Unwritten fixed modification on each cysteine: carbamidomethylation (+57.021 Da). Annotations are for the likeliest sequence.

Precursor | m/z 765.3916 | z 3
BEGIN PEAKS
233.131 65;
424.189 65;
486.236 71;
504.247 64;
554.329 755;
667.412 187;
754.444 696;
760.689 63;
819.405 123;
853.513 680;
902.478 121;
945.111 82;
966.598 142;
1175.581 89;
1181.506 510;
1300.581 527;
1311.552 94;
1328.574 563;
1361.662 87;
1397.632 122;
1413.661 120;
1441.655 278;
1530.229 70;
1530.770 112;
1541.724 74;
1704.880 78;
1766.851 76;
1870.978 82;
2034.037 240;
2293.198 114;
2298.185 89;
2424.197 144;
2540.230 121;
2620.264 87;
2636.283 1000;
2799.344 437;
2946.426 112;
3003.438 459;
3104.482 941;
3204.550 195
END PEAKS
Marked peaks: y5 at 554.329, y6 +I at 667.412, y7 +S at 754.444, y8 +V at 853.513, y9 +L at 966.598, y16 at 1870.978, y17 +Y at 2034.037, b3 +M(ox)IY at 424.189, b9 at 1181.506, b10 +F at 1328.574, b11 +L at 1441.655, b10-NH3 at 1311.552, a2 at 233.131, a10 at 1300.581, a11 at 1413.661
Proposed peptides:
  M(ox)IYFFHDPNFLVSIPVNPK | 0.90
Intensity explained: 50%
Cleavages seen: 8 of 18
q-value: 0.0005
Protein: Tumor rejection antigen P815A (Trap1a, P19473)
Precursor neutral mass: 2293.153 Da

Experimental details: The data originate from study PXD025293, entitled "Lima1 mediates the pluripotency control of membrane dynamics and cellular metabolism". In terms of species, the sample is from Mus musculus. Sample details: treatment: proximity-dependent biotinylation of Lima1 interactors; extract: anti-biotin antibody enrichment of biotinylated peptides. The protein sample was treated with trypsin for digestion. Measurements were performed with timsTOF Pro as the instrument. Note that fragments of known charge are reported as if singly charged.